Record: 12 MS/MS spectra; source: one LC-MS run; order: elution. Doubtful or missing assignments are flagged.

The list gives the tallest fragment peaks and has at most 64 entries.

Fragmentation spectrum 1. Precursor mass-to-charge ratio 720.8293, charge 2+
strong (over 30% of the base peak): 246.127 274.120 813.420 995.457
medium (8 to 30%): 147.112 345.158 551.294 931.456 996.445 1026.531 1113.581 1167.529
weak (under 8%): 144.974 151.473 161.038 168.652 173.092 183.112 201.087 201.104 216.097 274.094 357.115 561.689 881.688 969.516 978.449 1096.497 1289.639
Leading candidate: C[Carbamidomethyl]IATPDMM[Oxidation]ATVSK (confidence 45%); else C[Carbamidomethyl]IATPDM[Oxidation]MATVSK (confidence 45%)
What each peak is (first sequence): a2 246.127; b2 274.120; y9 995.457; b3 345.158; y11 1167.529; y9-64 931.456; y1 147.112; y10 1096.497; int(AT) 173.092

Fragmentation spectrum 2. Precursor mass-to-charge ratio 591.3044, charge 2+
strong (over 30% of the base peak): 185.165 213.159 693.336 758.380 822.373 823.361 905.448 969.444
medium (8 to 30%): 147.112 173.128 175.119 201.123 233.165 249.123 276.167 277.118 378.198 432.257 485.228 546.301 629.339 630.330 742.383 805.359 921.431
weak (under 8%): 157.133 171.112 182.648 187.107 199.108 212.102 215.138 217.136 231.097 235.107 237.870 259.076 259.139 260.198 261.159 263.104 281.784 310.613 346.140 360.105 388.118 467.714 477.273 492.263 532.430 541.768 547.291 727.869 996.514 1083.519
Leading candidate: VLFEM[Oxidation]NGVTR (confidence 99%)
What each peak is: a2 185.165; y8-64 905.448; y8 969.444; y7 822.373; b2 213.159; y7-64 758.380; y6 693.336; y6-64 629.339; y4 432.257; y1 175.119; y2 276.167; int(FE-28) 249.123; y5 546.301; int(LF-28) 233.165; y8^2 485.228; int(FE) 277.118; int(VT-28) 173.128; int(VT) 201.123; int(LF) 261.159; y9^2 541.768; y2-17 259.139

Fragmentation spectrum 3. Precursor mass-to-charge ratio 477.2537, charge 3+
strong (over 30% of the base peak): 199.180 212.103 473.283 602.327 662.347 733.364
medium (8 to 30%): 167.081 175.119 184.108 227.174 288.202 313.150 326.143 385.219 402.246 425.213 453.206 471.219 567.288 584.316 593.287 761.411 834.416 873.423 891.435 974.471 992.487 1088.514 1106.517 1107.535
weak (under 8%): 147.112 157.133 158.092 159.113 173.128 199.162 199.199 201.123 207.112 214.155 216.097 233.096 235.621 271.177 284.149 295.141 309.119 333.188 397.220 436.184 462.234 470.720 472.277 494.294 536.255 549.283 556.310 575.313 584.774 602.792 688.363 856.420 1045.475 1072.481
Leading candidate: LIPNTGTMEANLR (confidence 99%)
What each peak is: a2 199.180; y4 473.283; y5 602.327; int(PN) 212.103; y6 733.364; y9 992.487; y3 402.246; y1 175.119; y8 891.435; int(PNT) 313.150; y5-18 584.316; b2 227.174; y10 1106.517; y9-18 974.471; y11-18^2 593.287; int(PN-28) 184.108; y7 834.416; int(PNTGT) 471.219; y2 288.202; y10-18 1088.514; y8-18 873.423; y3-17 385.219; int(NT) 216.097; int(TM) 233.096; y1-17 158.092; y2-17 271.177; int(PNT-18) 295.141
Probable second peptide in the scan: QIPNNVVSLESAR/3 at m/z 476.26, with y3 333.188; y4 462.234; b5 567.288; y5 575.313; y6 662.347; y7 761.411

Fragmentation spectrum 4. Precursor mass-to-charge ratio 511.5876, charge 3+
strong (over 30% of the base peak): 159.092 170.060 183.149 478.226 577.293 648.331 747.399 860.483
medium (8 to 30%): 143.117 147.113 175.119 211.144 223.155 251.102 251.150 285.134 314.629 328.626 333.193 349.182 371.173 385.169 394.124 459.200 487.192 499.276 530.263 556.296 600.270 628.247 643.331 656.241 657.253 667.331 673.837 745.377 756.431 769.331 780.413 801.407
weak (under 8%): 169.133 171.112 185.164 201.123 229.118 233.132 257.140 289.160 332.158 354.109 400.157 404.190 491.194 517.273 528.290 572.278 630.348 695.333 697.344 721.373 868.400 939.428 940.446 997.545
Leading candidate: WSDFHLVAVESSR (confidence 99%)
What each peak is: y7 747.399; y6 648.331; W immonium 159.092; y8 860.483; y4 478.226; y5 577.293; y3 349.182; y1 175.119; int(SDFH) 487.192; y12^2 673.837; int(VA-28) 143.117; int(HL) 251.150; y9^2 499.276; int(HL-28) 223.155; int(FH) 285.134; int(VA) 171.112; int(FH-28) 257.140; y9 997.545; y3-17 332.158; int(VE) 229.118; int(VE-28) 201.123

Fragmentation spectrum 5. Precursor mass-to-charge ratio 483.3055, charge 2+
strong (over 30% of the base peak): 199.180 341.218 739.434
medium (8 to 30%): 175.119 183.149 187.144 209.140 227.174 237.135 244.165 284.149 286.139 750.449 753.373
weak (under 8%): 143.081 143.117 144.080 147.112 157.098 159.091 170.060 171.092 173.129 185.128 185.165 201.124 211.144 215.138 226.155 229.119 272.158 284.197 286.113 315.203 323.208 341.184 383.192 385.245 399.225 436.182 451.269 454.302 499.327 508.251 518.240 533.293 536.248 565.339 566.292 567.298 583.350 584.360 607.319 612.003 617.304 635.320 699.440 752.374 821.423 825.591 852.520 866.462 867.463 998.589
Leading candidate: LLGVEIPPK (confidence 99%)
What each peak is: y3 341.218; a2 199.180; y7 739.434; y2 244.165; int(IP-28) 183.149; int(GVE) 286.139; b2 227.174; y8 852.520; b3 284.197; y1 147.112; y4 454.302; int(IP) 211.144; int(VE-28) 201.124; y3-18 323.208; y2-18 226.155; int(GV) 157.098; y5-18 565.339; int(LGVE) 399.225; int(VE) 229.119; y5 583.350

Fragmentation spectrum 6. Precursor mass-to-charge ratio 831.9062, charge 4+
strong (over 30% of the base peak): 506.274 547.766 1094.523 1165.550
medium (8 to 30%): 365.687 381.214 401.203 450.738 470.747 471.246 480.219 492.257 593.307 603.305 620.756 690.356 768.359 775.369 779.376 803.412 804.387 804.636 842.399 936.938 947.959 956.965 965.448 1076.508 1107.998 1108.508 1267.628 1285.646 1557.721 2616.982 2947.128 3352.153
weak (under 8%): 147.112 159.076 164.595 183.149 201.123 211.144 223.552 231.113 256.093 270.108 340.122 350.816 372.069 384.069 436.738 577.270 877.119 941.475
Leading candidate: LPHNIDLHAVTGQGGGAEGSFTAPGHSSTFSFK (confidence 90%)
What each peak is: y10 1094.523; y10^2 547.766; b9^2 506.274; y11 1165.550; b6 690.356; y23^2 isotope 1108.508; b20-17^2 947.959; y23^2 1107.998; y15^2 779.376; y10-18 1076.508; b8^2 470.747; y3 381.214; int(HNID) 480.219; y15 1557.721; y1 147.112; b2 211.144; a2 183.149; int(PHNID) 577.270; int(VT) 201.123; int(TG) 159.076

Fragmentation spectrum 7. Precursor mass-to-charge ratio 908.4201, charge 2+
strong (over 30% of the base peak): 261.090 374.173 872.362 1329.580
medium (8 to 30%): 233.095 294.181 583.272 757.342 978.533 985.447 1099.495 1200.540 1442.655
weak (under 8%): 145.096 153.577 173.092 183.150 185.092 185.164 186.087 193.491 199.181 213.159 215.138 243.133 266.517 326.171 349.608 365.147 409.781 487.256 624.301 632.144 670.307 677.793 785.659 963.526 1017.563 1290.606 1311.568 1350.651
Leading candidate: MEILETNIDSSSSDFK (confidence 99%)
What each peak is: b2 261.090; b3 374.173; y8 872.362; y12 1329.580; y11 1200.540; a2 233.095; y10 1099.495; y9 985.447; y7 757.342; y13 1442.655; y2 294.181; y5 583.272; y6 670.307; y12-18 1311.568; int(EI) 243.133; b4 487.256; int(EI-28) 215.138

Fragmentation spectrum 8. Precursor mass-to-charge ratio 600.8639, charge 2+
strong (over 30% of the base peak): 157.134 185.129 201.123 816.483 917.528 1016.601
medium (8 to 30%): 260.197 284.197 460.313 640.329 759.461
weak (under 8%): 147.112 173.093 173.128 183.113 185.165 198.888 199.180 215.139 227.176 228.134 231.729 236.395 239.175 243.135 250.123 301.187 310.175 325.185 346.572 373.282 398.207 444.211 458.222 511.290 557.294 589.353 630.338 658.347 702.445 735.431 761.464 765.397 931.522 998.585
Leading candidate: ALVTGGLESILK (confidence 85%); else ALVTGGLESLLK (confidence 10%)
What each peak is (first sequence): y9 917.528; b2 185.129; a2 157.134; y8 816.483; y10 1016.601; int(VT) 201.123; y7 759.461; b3 284.197; y4 460.313; y2 260.197; int(VT-28) 173.128; y3 373.282; y1 147.112; y5 589.353; y10-18 998.585; int(VT-18) 183.113; y6 702.445; int(LE-28) 215.139; int(GGL) 228.134; int(LE) 243.135; int(IL-28) 199.180; int(IL) 227.176

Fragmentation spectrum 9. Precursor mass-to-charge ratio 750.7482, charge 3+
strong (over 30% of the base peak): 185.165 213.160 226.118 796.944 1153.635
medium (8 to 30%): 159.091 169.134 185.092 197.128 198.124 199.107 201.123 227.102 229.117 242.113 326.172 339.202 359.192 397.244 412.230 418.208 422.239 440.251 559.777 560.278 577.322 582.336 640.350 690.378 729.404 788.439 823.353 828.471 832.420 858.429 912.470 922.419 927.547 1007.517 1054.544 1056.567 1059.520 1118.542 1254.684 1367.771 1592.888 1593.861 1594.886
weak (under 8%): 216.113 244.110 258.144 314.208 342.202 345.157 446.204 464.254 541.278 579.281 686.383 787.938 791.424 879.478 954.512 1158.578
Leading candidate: LVTTGWPQLTPEVVFGLHQK (confidence 99%)
What each peak is: y10 1153.635; a2 185.165; int(PQ) 226.118; y14^2 796.944; b2 213.160; y11 1254.684; y6 729.404; int(PQLT) 440.251; W immonium 159.091; int(PQL) 339.202; y12 1367.771; y5 582.336; y7 828.471; y3 412.230; int(PE) 227.102; y14 1592.888; y8 927.547; int(VT) 201.123; b6-18 640.350; int(EV) 229.117; y10^2 577.322; int(PEV) 326.172; y14-18^2 isotope 788.439; int(TP) 199.107; b4-18 397.244; int(VTTG) 359.192; int(PQ-28) 198.124; int(TTGW) 446.204; int(GW-28) 216.113; int(TGW) 345.157; y2-17 258.144; b3 314.208; y14-18^2 787.938; int(GW) 244.110

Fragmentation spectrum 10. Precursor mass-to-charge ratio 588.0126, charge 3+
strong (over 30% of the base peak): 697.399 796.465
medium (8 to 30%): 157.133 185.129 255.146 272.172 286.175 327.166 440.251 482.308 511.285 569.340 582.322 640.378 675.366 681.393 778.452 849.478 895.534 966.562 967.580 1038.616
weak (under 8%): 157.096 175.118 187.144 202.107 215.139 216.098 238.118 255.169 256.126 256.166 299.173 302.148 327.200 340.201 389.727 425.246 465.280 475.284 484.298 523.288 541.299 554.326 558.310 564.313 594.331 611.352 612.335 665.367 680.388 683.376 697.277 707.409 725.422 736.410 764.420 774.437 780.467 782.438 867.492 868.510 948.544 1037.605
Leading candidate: ALTPSAALAAVVGASPLPR (confidence 99%)
What each peak is: y7 697.399; y4 482.308; a2 157.133; b2 185.129; y6 640.378; y5 569.340; y2-17 255.146; int(PSAA) 327.166; b11 966.562; b9-18 778.452; b10-18 849.478; b3 286.175; y9 895.534; int(PSAALA) 511.285; y15-18^2 681.393; y2 272.172; y11 isotope 1038.616; int(PSAAL) 440.251; y11 1037.605; b8-18 707.409; b7 612.335; b10 867.492; y1 175.118; b6 541.299; b6-18 523.288; y4-17 465.280; int(LT) 215.139; int(VG) 157.096; b11-18 948.544; int(LT-28) 187.144; b8 725.422; int(GAS) 216.098; int(AAL) 256.166; y7-18^2 340.201; int(AALA) 327.200

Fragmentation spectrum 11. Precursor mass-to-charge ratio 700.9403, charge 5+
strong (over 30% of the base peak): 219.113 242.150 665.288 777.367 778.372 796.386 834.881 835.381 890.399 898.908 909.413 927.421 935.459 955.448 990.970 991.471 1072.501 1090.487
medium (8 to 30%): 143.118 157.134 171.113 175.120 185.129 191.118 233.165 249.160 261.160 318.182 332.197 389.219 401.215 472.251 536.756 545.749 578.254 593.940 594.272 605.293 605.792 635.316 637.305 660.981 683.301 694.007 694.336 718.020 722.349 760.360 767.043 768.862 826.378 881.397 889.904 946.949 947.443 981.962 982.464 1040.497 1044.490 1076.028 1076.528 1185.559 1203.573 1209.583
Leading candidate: ETLDHSIMYIFAVALQDGTWHHVNSYAPER (confidence 99%)
What each peak is: y17^2 isotope 991.471; y14^2 isotope 835.381; b7-18 778.372; y15-17^2 890.399; b8-18 909.413; y17^2 990.970; y13^2 777.367; y14^2 834.881; int(FA) 219.113; b8 927.421; b9 1090.487; y16^2 955.448; y8 935.459; y15^2 898.908; int(LQ) 242.150; b7 796.386; b6-18 665.288; int(AV) 171.113; y3 401.215; int(FA-28) 191.118; int(FAV) 318.182; y10 1209.583; y10^2 isotope 605.792; y10^2 605.293; y18^2 1040.497; y19^2 isotope 1076.528; y15-18^2 889.904; int(AV-28) 143.118; y4 472.251; b10 1203.573; y18^3 isotope 694.336; y17-17^2 982.464; b6 683.301; y16^3 637.305; y1 175.120; b5-18 578.254; y6 722.349; y17^3 660.981; y9^2 536.756; int(IFA) 332.197; b10-18 1185.559; int(IF-28) 233.165; int(AL-28) 157.134; y19^2 1076.028; int(FAVA) 389.219; y16-17^2 isotope 947.443; y18^3 694.007; int(IF) 261.160; y13-17^2 768.862; y17-18^2 981.962; y16-17^2 946.949; y5 635.316; b9^2 545.749; int(AL) 185.129

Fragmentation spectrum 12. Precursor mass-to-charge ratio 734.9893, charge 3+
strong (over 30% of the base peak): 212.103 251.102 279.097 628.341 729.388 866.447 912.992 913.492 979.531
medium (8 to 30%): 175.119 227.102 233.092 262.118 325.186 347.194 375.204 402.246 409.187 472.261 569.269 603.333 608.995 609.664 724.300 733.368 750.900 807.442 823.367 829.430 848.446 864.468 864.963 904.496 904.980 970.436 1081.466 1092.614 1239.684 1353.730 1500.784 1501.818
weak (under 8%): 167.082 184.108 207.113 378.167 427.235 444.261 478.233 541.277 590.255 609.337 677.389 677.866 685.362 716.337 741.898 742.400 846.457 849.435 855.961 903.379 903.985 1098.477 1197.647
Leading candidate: DAFGQASPEMAQFVDMMAEK (confidence 90%)
What each peak is: y7 823.367; y8 970.436; y6 724.300; y3 347.194; y9-17 1081.466; b9 903.379; y4 478.233; b6 590.255
Probable second peptide in the scan: YDVPNLFNFLLHTPEGGLR/3 at m/z 734.72, with y1 175.119; b2 279.097; b3 378.167; y4 402.246; y6 628.341; y7 729.388; y8 866.447; y9 979.531; y10 1092.614; y11 1239.684; y12 1353.730; y13 1500.784

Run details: Experimental condition: organism: Bdellovibrio bacteriovorus; material: cells; extract: whole cell extract; method: Q Exactive, HCD, 120 min gradient. The proteins had been digested by trypsin. Dissociation method: HCD.